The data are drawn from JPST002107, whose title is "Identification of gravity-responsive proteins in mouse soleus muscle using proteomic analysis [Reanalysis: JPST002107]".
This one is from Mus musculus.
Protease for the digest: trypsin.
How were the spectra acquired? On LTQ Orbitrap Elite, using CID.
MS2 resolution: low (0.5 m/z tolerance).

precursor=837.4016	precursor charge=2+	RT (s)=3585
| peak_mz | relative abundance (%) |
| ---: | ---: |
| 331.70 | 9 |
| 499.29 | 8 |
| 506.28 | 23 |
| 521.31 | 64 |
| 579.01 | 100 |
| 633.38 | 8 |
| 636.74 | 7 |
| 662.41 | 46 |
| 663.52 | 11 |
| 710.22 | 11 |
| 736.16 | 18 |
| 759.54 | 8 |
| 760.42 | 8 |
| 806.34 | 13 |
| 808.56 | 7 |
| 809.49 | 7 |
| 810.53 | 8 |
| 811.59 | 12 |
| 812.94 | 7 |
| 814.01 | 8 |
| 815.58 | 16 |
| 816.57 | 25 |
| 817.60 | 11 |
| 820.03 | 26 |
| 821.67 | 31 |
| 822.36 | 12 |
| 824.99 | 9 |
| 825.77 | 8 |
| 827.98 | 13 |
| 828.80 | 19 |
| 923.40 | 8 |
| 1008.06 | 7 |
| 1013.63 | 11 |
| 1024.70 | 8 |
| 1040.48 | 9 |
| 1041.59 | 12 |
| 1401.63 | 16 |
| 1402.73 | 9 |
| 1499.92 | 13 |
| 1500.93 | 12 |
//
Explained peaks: [(506.28, "y4"), (662.41, "y5"), (1041.59, "y8"), (521.31, "y8 2+"), (579.01, "y9 2+"), (636.74, "y10 2+"), (710.22, "y11 2+"), (633.38, "b5"), (1499.92, "b12"), (923.40, "y7-NH3"), (1024.70, "y8-NH3"), (1401.63, "y11-NH3"), (759.54, "y12 2+ or y6-H2O"), (663.52, "y5 isotope"), (1402.73, "y11-NH3 isotope"), (1500.93, "b12 isotope")]
Plausible peptides:
* (cam)-VVFDDTYDRSMLR (likely)